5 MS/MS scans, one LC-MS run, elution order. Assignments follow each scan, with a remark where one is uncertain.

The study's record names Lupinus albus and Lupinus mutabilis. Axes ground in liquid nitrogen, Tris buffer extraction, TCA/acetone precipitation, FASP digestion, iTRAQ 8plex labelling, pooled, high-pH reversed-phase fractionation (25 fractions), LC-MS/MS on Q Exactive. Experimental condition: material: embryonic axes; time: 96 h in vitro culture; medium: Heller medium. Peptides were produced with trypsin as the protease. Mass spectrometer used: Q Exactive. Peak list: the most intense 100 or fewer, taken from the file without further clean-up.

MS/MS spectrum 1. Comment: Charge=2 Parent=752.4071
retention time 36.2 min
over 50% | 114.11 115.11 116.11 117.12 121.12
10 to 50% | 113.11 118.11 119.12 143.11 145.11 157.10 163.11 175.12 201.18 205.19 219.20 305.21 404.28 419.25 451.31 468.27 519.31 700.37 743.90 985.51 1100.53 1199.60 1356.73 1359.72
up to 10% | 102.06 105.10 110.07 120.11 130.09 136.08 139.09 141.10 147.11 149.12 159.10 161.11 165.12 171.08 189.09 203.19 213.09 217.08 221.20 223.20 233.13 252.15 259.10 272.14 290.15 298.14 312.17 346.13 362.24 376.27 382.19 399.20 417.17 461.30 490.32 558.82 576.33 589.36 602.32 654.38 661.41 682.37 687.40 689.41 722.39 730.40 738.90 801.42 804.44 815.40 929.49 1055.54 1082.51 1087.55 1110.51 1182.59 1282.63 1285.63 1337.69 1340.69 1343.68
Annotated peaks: 175.12: y1, 700.37: y6, 815.40: y7, 985.51: y9, 1100.53: y10, 404.28: b1, 519.31: b2, 576.33: b3, 689.41: b4, 804.44: b5, 382.19: y3-NH3, 682.37: y6-H2O, 399.20: y7-H2O^2, 1082.51: y10-H2O, 743.90: precursor-NH3^2, 305.21: cleaved tag, 113.11: tag reporter, 114.11: tag reporter, 115.11: tag reporter, 116.11: tag reporter, 117.12: tag reporter, 118.11: tag reporter, 119.12: tag reporter, 120.11: tag reporter
Shortlist:
1. (itraq8)-VDGIDTTVSHR - high, 99%
Intensity explained: 51% | Backbone bonds with an ion: 6 of 10 | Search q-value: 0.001 | Residues the ladder does not order: T6-H10

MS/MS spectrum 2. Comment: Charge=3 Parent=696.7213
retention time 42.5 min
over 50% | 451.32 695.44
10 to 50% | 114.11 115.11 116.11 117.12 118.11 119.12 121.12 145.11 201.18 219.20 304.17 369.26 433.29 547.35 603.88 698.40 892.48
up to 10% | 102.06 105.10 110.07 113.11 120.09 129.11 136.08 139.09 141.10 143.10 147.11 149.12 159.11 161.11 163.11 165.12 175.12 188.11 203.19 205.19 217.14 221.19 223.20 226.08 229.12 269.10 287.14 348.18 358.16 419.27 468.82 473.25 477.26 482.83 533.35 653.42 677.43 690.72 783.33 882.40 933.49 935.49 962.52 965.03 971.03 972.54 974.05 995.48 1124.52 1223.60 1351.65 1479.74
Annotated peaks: none made
Shortlist: not identified

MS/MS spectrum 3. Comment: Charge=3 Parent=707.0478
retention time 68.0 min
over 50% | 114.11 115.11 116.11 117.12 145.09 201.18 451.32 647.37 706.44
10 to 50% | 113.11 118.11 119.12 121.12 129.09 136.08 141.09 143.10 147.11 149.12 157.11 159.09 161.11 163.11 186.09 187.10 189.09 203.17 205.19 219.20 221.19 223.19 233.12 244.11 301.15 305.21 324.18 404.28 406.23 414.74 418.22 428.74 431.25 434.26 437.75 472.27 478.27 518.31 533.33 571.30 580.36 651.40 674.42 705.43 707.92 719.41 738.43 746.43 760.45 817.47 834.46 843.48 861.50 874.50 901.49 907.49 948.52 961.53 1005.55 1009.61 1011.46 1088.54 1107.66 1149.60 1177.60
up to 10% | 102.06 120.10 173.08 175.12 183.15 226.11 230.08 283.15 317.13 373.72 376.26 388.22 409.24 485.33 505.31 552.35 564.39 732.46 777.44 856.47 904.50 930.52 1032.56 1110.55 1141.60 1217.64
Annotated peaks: 451.32: y1, 580.36: y2, 651.40: y3, 738.43: y4, 901.49: y5, 404.28: b1, 647.37: b3, 746.43: b4, 817.47: b5, 904.50: b6, 961.53: b7, 1032.56: b8, 1217.64: b10, 186.09: GAG internal, 305.21: cleaved tag, 113.11: tag reporter, 114.11: tag reporter, 115.11: tag reporter, 116.11: tag reporter, 117.12: tag reporter, 118.11: tag reporter, 119.12: tag reporter
Shortlist:
1. (itraq8)-VQDVASGAGQYSAEK(itraq8) at M+1 - fairly high, 90%
Intensity explained: 35% | Backbone bonds with an ion: 12 of 14 | Residues the ladder does not order: Q2-D3, G9-Q10

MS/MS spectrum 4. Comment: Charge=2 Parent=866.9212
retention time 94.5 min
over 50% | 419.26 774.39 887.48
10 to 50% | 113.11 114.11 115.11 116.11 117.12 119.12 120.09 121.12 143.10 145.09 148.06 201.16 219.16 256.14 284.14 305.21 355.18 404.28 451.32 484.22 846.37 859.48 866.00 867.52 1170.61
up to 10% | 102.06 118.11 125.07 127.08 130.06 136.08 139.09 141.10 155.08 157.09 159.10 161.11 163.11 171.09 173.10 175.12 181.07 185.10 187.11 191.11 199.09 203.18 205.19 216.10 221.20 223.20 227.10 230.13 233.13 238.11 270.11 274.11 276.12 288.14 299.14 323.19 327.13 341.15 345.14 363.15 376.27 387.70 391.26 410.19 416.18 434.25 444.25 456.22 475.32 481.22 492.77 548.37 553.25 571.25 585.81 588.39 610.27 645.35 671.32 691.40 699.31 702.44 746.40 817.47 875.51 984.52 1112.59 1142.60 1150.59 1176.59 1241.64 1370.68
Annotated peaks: none made
Shortlist: no reliable match

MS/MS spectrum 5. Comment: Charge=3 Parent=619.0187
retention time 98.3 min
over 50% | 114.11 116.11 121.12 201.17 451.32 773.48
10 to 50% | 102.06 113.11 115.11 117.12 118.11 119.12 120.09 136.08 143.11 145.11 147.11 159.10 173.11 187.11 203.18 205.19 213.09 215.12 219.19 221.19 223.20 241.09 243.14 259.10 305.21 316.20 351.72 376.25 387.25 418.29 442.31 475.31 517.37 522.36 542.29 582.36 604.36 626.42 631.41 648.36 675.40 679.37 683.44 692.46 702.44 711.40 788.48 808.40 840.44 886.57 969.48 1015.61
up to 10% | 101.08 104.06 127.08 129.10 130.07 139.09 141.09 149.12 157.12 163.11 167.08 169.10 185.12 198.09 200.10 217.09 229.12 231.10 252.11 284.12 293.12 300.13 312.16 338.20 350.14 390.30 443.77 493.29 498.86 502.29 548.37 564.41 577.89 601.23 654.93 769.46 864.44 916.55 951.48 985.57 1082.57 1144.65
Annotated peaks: 451.32: y1, 582.36: y2, 711.40: y3, 840.44: y4, 969.48: y5, 1082.57: y6, 418.29: b1, 517.37: b2, 631.41: b3, 702.44: b4, 773.48: b5, 886.57: b6, 1015.61: b7, 1144.65: b8, 951.48: y5-H2O, 390.30: a1, 305.21: cleaved tag, 113.11: tag reporter, 114.11: tag reporter, 115.11: tag reporter, 116.11: tag reporter, 117.12: tag reporter, 118.11: tag reporter, 119.12: tag reporter
Shortlist:
1. (itraq8)-IVNAALEEEMK(itraq8) - high, 99%
Intensity explained: 40% | Backbone bonds with an ion: 10 of 10 | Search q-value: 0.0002 | Residues the ladder does not order: none